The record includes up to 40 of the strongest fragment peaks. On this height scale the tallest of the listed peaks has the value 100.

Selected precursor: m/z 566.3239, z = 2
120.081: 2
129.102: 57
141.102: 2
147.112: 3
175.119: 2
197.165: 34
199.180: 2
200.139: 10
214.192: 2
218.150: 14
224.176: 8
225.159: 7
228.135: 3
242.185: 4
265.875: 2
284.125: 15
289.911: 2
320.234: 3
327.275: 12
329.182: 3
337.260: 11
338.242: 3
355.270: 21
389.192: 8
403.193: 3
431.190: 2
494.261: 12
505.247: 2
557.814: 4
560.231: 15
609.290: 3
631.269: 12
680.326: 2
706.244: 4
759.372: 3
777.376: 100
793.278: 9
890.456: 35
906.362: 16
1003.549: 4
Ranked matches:
* KIIPADFEAK (almost certain, 99%)
Chemical formula: C53H86N12O15 | Monoisotopic mass: 1130.6336 Da | Precursor error: -0.3 ppm | Intensity explained: 82% | Backbone bonds with an ion: 8 of 9 | Protein match: Glutamate decarboxylase 1 (GAD1, Q99259) | Residues: 318-327 | Species: Homo sapiens | Stretches of unproven order: F7-E8
Fragment assignments: y7 = 777.376 | y1-H2O = 129.102 | y8 = 890.456 | b3 = 355.270 | internal-PADFE = 560.231 | internal-PAD = 284.125 | y2 = 218.150 | a3 = 327.275 | y4 = 494.261 | internal-PADFEA = 631.269 | b3-H2O = 337.260 | y2-H2O = 200.139 | b2-H2O = 224.176 | y7++ = 389.192 | b2-NH3 = 225.159 | y9 = 1003.549 | precursor-NH3++ = 557.814 | b2 = 242.185 | y5 = 609.290 | y7-H2O = 759.372 | y1 = 147.112 | b3-NH3 = 338.242 | y3-H2O = 329.182 | internal-PADF = 431.190 | y6 = 680.326 | imm. F = 120.081 | a2 = 214.192

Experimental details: The sample originates from Homo sapiens. Ions fragmented via HCD.